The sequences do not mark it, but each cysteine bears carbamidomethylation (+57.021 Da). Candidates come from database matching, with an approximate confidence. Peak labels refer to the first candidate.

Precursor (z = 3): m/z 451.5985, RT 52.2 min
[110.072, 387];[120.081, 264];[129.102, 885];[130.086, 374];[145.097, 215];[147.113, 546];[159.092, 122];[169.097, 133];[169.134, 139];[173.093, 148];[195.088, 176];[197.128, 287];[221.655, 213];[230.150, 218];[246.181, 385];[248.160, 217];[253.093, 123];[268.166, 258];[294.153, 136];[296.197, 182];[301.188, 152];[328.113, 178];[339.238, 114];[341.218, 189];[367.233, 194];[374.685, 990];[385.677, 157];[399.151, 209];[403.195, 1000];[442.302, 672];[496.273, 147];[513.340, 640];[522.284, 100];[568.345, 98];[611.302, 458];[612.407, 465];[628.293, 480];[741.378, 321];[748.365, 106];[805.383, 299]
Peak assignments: 147.11 is y(1) +K; 246.18 is y(2) +V; 442.30 is y(4) +PV; 221.66 is y(4)^2; 513.34 is y(5) +A; 612.41 is y(6) +V; 230.15 is b(2) +TK; 301.19 is b(3) +A; 628.29 is b(6) +PDD; 741.38 is b(7) +L; 129.10 is y(1)-H2O; 130.09 is y(1)-NH3; 268.17 is VAP internal; 296.20 is PVV internal; 328.11 is PDD internal; 367.23 is VAPV internal; 399.15 is APDD internal; 611.30 is PDDLVA internal
Best hit: TKAPDDLVAPVVK, 99%
Molecular formula: C61H105N15O19
Monoisotopic mass: 1351.7711 Da
Matched intensity: 55%
Cleavages seen: 8 of 12
From protein: U4/U6 small nuclear ribonucleoprotein Prp4 (PRPF4, O43172)
Organism: Homo sapiens
Neutral mass: 1351.774 Da
Residues the ladder does not order: T1-K2, P4-D6, P10-V11

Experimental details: The sample comes from Homo sapiens. Digestion of the proteins employed trypsin. MS2 spectra: HCD, acquired on Q Exactive HF.